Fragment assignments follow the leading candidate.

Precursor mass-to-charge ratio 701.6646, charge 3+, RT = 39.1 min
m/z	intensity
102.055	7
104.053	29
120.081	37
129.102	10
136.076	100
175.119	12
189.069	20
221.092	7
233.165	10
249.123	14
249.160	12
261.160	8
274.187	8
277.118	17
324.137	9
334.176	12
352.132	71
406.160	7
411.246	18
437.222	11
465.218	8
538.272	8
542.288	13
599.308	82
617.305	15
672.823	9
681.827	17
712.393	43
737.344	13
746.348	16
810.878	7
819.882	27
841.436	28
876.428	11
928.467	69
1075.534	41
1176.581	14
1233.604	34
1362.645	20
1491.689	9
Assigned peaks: 175.119 y1; 274.187 y2; 411.246 y3; 542.288 y4; 599.308 y5; 712.393 y6; 841.436 y7; 928.467 y8; 1075.534 y9; 538.272 y9++; 1176.581 y10; 1233.604 y11; 617.305 y11++; 1362.645 y12; 681.827 y12++; 1491.689 y13; 746.348 y13++; 819.882 y14++; 876.428 y15++; 189.069 b2; 352.132 b3; 465.218 b4; 672.823 y12-H2O++; 737.344 y13-H2O++; 810.878 y14-H2O++; 324.137 a3; 437.222 a4; 221.092 int(GY); 233.165 int(LF-CO); 249.123 int(TF); 261.160 int(LF); 277.118 int(FE); 334.176 int(GYL); 406.160 int(FEE); 102.055 immonium E; 104.053 immonium M; 120.081 immonium F; 136.076 immonium Y
Leading candidate: MGYLFEEGTFSEIGMHVR - 0.99
Mods: none; Molecular formula: C94H139N23O28S2; Theoretical neutral mass: 2101.9601 Da; Intensity explained: 98%; Backbone bonds with an ion: 16 of 17; Precursor neutral mass: 2101.972 Da; Order taken from the database: M1-G2

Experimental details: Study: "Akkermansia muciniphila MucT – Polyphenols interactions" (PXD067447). Origin (species): Akkermansia muciniphila ATCC BAA-835. Sample details: strain: MucT (ATCC BAA-835); material: cells; medium: basal medium; treatment: vehicle control; time: 21 h. Proteolysis was carried out with trypsin. Data were collected with HCD fragmentation on Orbitrap Exploris 480.